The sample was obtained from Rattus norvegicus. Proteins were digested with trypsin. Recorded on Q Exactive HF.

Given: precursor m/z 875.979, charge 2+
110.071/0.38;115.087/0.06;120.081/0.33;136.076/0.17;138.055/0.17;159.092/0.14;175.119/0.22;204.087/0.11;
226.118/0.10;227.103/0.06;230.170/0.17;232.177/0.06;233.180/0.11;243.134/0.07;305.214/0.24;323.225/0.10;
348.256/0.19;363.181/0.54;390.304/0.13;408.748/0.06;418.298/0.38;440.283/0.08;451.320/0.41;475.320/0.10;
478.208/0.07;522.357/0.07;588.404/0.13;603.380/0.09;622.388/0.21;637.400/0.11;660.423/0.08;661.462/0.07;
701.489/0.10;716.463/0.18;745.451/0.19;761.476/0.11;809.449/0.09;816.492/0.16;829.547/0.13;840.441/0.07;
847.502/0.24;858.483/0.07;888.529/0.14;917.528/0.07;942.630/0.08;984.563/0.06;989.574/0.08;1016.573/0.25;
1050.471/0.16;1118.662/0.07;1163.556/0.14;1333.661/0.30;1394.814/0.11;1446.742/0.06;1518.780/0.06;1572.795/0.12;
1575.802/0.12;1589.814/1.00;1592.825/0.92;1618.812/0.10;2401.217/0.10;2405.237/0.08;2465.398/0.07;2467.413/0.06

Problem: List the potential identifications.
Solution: [TMTpro]-LGLLGALMAEDGMR
Certainty: 0.99

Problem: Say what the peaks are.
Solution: 175.119: y(1), 363.181: y(3), 478.208: y(4), 1050.471: y(10), 1163.556: y(11), 1333.661: y(13), 418.298: b(1), 475.320: b(2), 588.404: b(3), 701.489: b(4), 829.547: b(6), 942.630: b(7), 390.304: a(1), 305.214: cleaved tag

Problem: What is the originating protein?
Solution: SUMO specific peptidase 3 (Senp3, A0A8I6AGU4), residues 191 to 204.